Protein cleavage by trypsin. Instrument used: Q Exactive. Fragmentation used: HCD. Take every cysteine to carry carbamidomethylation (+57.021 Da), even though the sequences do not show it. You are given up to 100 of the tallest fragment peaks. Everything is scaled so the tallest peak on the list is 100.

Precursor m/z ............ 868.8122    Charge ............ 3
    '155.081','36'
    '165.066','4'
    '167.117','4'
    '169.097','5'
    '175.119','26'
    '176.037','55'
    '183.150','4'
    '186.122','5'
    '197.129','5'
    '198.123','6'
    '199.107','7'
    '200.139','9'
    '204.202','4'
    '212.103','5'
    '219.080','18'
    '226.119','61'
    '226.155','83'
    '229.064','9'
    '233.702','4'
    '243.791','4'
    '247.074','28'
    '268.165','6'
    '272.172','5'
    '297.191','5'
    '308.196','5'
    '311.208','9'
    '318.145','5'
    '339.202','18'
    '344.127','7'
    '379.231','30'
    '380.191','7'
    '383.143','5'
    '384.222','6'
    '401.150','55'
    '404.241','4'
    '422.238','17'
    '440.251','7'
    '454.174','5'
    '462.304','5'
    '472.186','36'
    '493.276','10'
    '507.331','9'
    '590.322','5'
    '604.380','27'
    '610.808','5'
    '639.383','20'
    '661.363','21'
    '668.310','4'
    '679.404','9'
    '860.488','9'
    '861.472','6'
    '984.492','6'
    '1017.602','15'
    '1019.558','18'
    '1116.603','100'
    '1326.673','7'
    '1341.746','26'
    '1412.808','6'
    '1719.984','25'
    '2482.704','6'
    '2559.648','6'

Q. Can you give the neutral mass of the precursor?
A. (m/z − 1.00728) × 3 = 2603.415 Da.

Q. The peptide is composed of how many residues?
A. 27 residues.

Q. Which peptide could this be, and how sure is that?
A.
1) [Formyl]-M[Oxidation]APGALTAKPPLAPKPGTTVASGVTAR, 90%

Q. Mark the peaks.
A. 1116.603 -> y12; 226.155 -> internal KP; 226.119 -> internal APG; 401.150 -> b4; 176.037 -> b1; 472.186 -> b5; 155.081 -> internal PG; 379.231 -> internal PPLA; 247.074 -> b2; 604.380 -> internal PPLAPK; 1341.746 -> y14; 175.119 -> y1; 1719.984 -> y18; 661.363 -> y7; 1019.558 -> y11; 339.202 -> internal PGAL; 219.080 -> a2; 422.238 -> y9-H2O 2+; 860.488 -> y18 2+; 229.064 -> b2-H2O; 507.331 -> internal PLAPK; 200.139 -> internal AK; 440.251 -> internal PGALT; 344.127 -> b3; 861.472 -> y9; 384.222 -> internal KPGT; 308.196 -> internal PPL; 590.322 -> y6; 454.174 -> b5-H2O; 383.143 -> b4-H2O; 297.191 -> internal AKP; 169.097 -> internal AP; 668.310 -> b7-H2O

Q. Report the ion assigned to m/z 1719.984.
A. Peak at m/z 1719.984, assigned y18: the last 18 residues (PPLAPKPGTTVASGVTAR), charge 1+.

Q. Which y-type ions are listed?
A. y1, y6, y7, y9, y11, y12, y14 and y18.

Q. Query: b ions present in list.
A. b1, b2, b3, b4 and b5.

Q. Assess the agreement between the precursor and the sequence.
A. Error +1.6 ppm vs. calculated m/z 868.8108.